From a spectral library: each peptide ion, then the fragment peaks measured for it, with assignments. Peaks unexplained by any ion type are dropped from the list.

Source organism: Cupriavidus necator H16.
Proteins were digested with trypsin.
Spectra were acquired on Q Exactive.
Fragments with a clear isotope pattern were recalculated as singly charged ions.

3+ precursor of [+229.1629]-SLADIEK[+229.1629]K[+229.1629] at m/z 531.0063
- 230.171=179 <cleaved tag>
- 289.208=16 <a1>
- 317.203=43 <b1>
- 376.277=47 <y1>
- 402.292=12 <a2>
- 430.288=28 <b2>
- 501.324=20 <b3>
- 616.351=98 <b4>
- 729.435=16 <b5>
- 733.535=43 <y2>
- 858.478=20 <b6>
- 975.662=154 <y4>
- 1090.689=24 <y5>
- 1161.725=39 <y6>
- 1215.736=14 <b7>
- 1274.809=31 <y7>
- 1591.006=1000 <precursor>
Certainty: very high, 99%

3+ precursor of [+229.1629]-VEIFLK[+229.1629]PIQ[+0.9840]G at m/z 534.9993
- 102.056=56 <imm E>
- 120.082=349 <imm F>
- 187.073=196 <y2-H2O>
- 205.084=38 <y2>
- 230.172=1000 <cleaved tag>
- 301.245=62 <a1>
- 329.242=135 <b1>
- 340.190=100 <internal PIQ[+0.9840]>
- 415.222=137 <y4>
- 430.289=39 <a2>
- 543.372=70 <a3>
- 568.405=16 <internal LK[+229.1629]P>
- 571.367=364 <b3>
- 618.419=39 <internal FLK[+229.1629]>
- 690.440=41 <a4>
- 715.475=88 <internal FLK[+229.1629]P>
- 718.437=260 <b4>
- 731.503=28 <internal IFLK[+229.1629]>
- 772.479=45 <y5>
- 831.521=58 <b5>
- 1160.787=427 <a6>
- 1188.782=942 <b6>
- 1285.836=17 <b7>
Certainty: very high, 98%

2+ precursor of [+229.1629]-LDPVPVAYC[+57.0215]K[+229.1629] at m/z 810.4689
- 136.076=681 <imm Y>
- 230.171=1000 <cleaved tag>
- 315.262=61 <a1>
- 343.256=119 <b1>
- 376.277=376 <y1>
- 458.283=403 <b2>
- 536.308=85 <y2>
- 555.336=39 <b3>
- 626.410=41 <a4>
- 654.404=86 <b4>
- 699.368=45 <y3>
- 770.406=111 <y4>
- 966.530=268 <y6>
- 1162.653=145 <y8>
Certainty: very high, 99%

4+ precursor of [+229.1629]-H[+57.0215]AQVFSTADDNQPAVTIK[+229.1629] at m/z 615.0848
- 101.072=204 <imm Q>
- 110.072=143 <imm H>
- 120.082=256 <imm F>
- 141.103=187 <internal PA-CO>
- 143.119=164 <internal AV-CO>
- 145.098=158 <internal TA-CO>
- 159.077=35 <internal AD-CO>
- 169.098=336 <internal PA>
- 171.114=35 <internal AV>
- 173.093=53 <internal TA>
- 183.114=43 <internal VT-H2O>
- 187.073=42 <internal AD>
- 187.145=75 <internal TI-CO>
- 197.129=35 <internal TI-H2O>
- 200.141=42 <internal QV-CO>
- 201.124=95 <internal VT>
- 212.630=115 <b1++>
- 215.140=46 <internal TI>
- 226.120=65 <internal QP>
- 228.135=38 <internal QV>
- 230.078=76 <internal DN>
- 230.172=457 <cleaved tag>
- 231.063=51 <internal DD>
- 268.167=86 <internal PAV>
- 288.121=37 <internal TAD>
- 369.215=35 <internal PAVT>
- 376.278=756 <y1>
- 424.253=137 <b1>
- 489.362=341 <y2>
- 495.290=105 <b2>
- 590.410=705 <y3>
- 595.355=198 <a3>
- 623.350=1000 <b3>
- 689.478=332 <y4>
- 694.424=188 <a4>
- 722.418=966 <b4>
- 760.515=137 <y5>
- 841.493=161 <a5>
- 857.569=365 <y6>
- 869.486=548 <b5>
- 938.508=369 <b6-H2O>
- 956.520=150 <b6>
- 1039.558=297 <b7-H2O>
- 1057.566=40 <b7>
- 1110.593=102 <b8-H2O>
- 1128.601=32 <b8>
- 1243.632=118 <b9>
- 1358.658=257 <b10>
- 1472.699=69 <b11>
- 1583.736=51 <b12-NH3>
Certainty: high, 90%